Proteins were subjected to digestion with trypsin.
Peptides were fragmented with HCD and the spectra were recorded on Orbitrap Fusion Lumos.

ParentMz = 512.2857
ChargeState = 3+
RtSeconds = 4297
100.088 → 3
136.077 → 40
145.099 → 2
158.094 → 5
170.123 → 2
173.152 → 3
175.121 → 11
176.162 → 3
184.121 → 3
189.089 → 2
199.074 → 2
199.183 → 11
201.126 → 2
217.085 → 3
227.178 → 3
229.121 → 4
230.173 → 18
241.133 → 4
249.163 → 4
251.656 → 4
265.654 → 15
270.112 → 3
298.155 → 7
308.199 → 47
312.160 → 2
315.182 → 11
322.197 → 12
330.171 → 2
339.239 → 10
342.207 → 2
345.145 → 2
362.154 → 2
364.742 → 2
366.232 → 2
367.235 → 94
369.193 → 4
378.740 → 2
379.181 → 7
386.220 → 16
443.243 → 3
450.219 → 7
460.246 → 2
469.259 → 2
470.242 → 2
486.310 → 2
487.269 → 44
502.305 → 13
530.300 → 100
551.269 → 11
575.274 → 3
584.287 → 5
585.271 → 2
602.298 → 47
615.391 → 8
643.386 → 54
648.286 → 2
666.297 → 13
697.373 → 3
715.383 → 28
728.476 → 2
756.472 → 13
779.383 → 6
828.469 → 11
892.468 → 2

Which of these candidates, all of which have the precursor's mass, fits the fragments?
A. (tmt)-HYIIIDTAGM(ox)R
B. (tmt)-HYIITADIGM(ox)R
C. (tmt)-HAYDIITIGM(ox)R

The answer is A.

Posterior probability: 99%
Ion assignments: {"136.077": "imm. Y", "158.094": "y1-NH3", "175.121": "y1", "184.121": "b1^2", "189.089": "int. DT-CO", "199.074": "int. DT-H2O", "199.183": "int. II-CO", "201.126": "int. ID-CO", "217.085": "int. DT", "227.178": "int. II", "229.121": "int. ID", "230.173": "intact tag", "265.654": "b2^2", "312.160": "int. IDT-H2O", "315.182": "y3-CH4SO", "322.197": "b3^2", "330.171": "int. IDT", "339.239": "a1", "342.207": "int. IID", "345.145": "int. DTAG", "362.154": "y3-NH3", "367.235": "b1", "378.740": "b4^2", "379.181": "y3", "386.220": "y4-CH4SO", "450.219": "y4", "487.269": "y5-CH4SO", "502.305": "a2", "530.300": "b2", "551.269": "y5", "602.298": "y6-CH4SO", "615.391": "a3", "643.386": "b3", "648.286": "y6-H2O", "666.297": "y6", "715.383": "y7-CH4SO", "728.476": "a4", "756.472": "b4", "779.383": "y7", "828.469": "y8-CH4SO", "892.468": "y8"}